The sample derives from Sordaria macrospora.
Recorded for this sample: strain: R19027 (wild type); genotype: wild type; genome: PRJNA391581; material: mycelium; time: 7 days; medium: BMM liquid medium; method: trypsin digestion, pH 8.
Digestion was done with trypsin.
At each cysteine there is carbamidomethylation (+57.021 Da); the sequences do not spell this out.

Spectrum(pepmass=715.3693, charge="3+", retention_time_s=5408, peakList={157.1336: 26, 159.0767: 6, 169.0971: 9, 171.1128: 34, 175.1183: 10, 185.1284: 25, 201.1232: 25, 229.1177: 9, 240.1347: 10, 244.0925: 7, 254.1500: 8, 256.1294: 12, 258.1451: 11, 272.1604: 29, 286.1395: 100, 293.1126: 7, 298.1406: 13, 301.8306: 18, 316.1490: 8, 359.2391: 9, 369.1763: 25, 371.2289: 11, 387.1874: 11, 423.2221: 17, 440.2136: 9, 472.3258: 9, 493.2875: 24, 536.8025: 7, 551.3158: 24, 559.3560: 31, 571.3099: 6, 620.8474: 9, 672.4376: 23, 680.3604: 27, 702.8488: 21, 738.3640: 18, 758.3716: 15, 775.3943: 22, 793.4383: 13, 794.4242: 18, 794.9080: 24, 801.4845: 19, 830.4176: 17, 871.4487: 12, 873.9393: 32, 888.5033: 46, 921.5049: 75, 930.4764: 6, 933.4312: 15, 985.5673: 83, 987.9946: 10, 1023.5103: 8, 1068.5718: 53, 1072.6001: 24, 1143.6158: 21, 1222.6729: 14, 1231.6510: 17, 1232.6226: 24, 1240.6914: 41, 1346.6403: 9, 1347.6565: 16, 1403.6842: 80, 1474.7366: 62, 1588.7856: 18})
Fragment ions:
m/z 171.11: b2+
m/z 244.09: int(AGD)
m/z 254.15: int(LSA-H2O)
m/z 258.15: a3+
m/z 272.16: int(LSA)
m/z 286.14: b3+
m/z 298.14: int(DLS-H2O)
m/z 316.15: int(DLS)
m/z 371.23: int(IEK)
m/z 387.19: int(ADLS)
m/z 423.22: y3+
m/z 551.32: y4+
m/z 680.36: y5+
m/z 793.44: y6+
m/z 921.50: y8+
m/z 1068.57: y9+
m/z 1231.65: y10+
m/z 1346.64: y11+
m/z 1403.68: y12+
m/z 1474.74: y13+
Top hit: VADLSALAGDYFGAIEKFEK [near certain, 99%]
Mods: none
Formula: C99H150N22O31
Calculated mass: 2143.0837 Da
Matched intensity: 42%
Species: Sordaria macrospora
Measured neutral mass: 2143.086 Da